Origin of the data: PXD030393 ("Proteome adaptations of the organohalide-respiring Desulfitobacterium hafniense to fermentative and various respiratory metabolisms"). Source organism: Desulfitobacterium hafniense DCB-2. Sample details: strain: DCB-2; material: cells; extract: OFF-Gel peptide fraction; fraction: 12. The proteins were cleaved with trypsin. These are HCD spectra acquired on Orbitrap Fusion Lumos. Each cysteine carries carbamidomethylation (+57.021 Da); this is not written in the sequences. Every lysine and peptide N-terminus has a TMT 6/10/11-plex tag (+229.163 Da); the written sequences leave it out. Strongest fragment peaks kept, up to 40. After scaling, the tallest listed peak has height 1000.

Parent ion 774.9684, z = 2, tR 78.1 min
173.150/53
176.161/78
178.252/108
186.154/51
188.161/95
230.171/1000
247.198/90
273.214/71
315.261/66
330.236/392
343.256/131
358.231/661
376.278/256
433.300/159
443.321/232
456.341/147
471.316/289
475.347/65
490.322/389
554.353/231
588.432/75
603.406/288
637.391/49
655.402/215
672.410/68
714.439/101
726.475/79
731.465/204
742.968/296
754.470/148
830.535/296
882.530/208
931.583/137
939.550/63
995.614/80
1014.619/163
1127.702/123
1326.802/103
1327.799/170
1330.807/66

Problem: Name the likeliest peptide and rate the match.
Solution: {"QLM[Oxidation]TVQLGGK": "99%"}

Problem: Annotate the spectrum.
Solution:
- y1, 376.278
- y2, 433.300
- y3, 490.322
- y4, 603.406
- y5, 731.465
- y6, 830.535
- y7, 931.583
- b1, 358.231
- b2, 471.316
- y5-NH3, 714.439
- y8-CH4SO, 1014.619
- y9-CH4SO, 1127.702
- b3-CH4SO, 554.353
- b4-CH4SO, 655.402
- b5-CH4SO, 754.470
- b6-CH4SO, 882.530
- b7-CH4SO, 995.614
- a1, 330.236
- a2, 443.321
- precursor-CH4SO²⁺, 742.968
- whole tag, 230.171

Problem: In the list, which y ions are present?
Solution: y1, y2, y3, y4, y5, y6 and y7.

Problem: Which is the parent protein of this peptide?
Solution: GMP synthase [glutamine-hydrolyzing] (guaA, B8FNW7), residues 86 to 95.